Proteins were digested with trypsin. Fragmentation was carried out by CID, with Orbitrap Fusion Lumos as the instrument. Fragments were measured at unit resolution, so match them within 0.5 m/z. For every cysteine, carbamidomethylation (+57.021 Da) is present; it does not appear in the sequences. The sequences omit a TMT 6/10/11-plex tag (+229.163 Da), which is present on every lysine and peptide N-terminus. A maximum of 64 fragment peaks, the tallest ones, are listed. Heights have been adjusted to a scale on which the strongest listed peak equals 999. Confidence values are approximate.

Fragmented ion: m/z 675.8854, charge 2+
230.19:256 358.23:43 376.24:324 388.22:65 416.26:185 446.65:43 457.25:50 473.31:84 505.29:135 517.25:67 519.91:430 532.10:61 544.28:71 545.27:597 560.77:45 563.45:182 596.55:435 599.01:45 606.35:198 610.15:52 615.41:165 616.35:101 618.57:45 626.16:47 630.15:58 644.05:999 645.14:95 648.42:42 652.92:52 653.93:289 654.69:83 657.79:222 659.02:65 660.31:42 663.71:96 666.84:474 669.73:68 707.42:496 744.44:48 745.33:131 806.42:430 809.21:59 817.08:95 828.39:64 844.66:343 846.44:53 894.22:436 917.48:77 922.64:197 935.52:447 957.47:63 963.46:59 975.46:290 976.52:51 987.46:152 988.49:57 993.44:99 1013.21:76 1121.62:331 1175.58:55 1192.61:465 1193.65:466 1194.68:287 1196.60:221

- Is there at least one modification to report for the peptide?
  No, none.

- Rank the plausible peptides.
  WEVTTEK - 0.99

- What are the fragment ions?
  {"376.24": "y1", "505.29": "y2", "606.35": "y3", "707.42": "y4", "806.42": "y5", "935.52": "y6", "416.26": "b1", "545.27": "b2", "745.33": "b4", "846.44": "b5", "975.46": "b6", "358.23": "y1-H2O", "917.48": "y6-H2O", "828.39": "b5-H2O", "957.47": "b6-H2O", "388.22": "a1", "517.25": "a2", "666.84": "precursor-H2O^2+", "976.52": "b6 isotope"}